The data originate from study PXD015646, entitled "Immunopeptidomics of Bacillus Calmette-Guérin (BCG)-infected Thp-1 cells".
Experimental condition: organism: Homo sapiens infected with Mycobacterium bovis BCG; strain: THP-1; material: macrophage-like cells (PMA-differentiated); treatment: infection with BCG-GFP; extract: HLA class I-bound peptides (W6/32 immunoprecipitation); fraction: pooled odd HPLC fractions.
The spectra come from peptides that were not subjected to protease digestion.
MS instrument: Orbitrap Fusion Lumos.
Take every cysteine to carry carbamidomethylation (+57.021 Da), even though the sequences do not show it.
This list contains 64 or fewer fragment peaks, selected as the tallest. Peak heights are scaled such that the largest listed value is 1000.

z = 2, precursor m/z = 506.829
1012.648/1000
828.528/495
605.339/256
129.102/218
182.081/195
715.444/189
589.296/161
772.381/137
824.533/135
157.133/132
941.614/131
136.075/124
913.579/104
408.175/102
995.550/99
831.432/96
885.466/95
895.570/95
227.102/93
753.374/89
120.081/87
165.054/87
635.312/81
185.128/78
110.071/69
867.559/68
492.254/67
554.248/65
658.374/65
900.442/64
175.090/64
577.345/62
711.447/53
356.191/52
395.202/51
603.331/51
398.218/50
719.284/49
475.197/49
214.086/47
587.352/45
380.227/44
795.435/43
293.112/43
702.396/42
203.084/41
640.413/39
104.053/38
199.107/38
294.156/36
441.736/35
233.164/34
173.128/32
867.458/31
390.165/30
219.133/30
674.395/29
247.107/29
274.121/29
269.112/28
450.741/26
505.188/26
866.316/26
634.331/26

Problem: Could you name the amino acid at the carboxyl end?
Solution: V (valine).

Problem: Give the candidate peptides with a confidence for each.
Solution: ALLKRLEAV 98%

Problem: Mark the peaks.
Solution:
* 587.352 = y5
* 715.444 = y6 +K
* 828.528 = y7 +L
* 941.614 = y8 +L
* 185.128 = b2 +AL
* 824.533 = b7
* 895.570 = b8 +A
* 157.133 = a2
* 1012.648 = precursor